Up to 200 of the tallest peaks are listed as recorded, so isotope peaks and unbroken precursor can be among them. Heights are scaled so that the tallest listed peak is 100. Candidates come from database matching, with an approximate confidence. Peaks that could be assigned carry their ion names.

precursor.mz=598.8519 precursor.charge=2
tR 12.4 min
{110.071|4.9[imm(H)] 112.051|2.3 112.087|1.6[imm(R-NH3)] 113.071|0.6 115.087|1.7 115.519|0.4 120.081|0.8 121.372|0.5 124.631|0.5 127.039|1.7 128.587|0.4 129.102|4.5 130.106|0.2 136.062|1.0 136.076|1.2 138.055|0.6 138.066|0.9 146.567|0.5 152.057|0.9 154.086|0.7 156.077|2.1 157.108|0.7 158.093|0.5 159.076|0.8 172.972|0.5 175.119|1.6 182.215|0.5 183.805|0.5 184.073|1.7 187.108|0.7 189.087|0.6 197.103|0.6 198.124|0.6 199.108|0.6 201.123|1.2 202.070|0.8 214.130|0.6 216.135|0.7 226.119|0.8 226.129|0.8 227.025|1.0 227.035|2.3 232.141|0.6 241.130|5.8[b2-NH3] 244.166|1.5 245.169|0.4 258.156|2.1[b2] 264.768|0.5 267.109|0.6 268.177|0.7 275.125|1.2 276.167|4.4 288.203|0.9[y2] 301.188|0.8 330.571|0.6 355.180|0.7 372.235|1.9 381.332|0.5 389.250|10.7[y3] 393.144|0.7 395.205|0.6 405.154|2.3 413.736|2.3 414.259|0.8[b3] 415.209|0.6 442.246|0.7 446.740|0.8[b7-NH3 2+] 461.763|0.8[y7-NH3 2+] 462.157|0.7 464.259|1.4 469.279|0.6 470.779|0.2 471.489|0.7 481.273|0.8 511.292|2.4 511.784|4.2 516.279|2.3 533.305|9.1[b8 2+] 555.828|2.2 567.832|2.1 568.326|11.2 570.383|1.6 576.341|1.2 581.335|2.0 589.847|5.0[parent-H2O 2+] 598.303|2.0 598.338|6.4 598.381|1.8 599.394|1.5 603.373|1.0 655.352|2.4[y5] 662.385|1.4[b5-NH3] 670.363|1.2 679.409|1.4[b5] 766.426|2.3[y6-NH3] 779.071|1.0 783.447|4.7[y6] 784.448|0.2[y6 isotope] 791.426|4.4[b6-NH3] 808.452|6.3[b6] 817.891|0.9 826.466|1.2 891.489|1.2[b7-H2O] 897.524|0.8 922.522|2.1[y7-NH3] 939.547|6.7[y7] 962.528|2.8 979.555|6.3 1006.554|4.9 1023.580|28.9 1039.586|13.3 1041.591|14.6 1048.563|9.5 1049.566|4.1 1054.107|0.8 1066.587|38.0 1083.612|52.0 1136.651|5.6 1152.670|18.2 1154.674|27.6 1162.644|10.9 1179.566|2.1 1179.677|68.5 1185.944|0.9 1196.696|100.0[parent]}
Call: TRRKHETRL
Posterior probability: 0.90
Alternative assignments: none in contention
Mods: none; Mass error: -0.5 ppm; Share of listed intensity explained: 29%; Cleavages seen: 7 of 8; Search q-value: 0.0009; Organism: Homo sapiens; Neutral mass: 1195.689 Da

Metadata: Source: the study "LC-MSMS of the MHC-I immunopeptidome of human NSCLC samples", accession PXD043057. Material from Homo sapiens was analysed. Sample details: material: lung tumor tissue; clinical group: non-small cell lung carcinoma; extract: MHC class I immunoprecipitation (W6/32), eluted peptides. Protease digestion: not performed. Instrument: orbitrap.